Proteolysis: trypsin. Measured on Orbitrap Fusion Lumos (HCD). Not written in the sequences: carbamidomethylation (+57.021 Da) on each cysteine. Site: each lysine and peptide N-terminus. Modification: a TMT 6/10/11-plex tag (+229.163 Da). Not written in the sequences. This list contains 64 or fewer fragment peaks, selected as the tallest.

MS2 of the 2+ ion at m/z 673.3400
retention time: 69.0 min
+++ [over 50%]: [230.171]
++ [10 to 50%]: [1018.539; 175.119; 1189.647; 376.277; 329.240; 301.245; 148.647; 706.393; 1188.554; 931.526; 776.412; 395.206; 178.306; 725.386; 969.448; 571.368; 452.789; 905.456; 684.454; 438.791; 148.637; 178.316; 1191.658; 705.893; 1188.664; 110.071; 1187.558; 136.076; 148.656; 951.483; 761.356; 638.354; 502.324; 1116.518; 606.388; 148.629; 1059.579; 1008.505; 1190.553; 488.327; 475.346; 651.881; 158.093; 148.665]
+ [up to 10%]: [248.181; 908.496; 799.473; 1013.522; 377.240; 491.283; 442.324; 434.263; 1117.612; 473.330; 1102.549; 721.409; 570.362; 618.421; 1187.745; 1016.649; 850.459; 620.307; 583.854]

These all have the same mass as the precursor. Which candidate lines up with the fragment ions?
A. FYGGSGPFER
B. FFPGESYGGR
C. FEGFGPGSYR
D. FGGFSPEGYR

D, namely FGGFSPEGYR.

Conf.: near certain
Explained peaks:
- y1 +R, 175.12
- y3 +GY, 395.21
- y9, 969.45
- b1 +F, 377.24
- b2 +G, 434.26
- b3 +G, 491.28
- b4 +F, 638.35
- b5 +S, 725.39
- b7 +PE, 951.48
- b8 +G, 1008.51
- y1-NH3, 158.09
- immonium Y, 136.08
- whole tag, 230.17
Probably co-isolated: VLEIGCGTLR, charge 2, m/z 673.89; its peaks: b2 442.32, b3 571.37, b4 684.45, y7 776.41, y8 905.46, y9 1018.54, b8 1059.58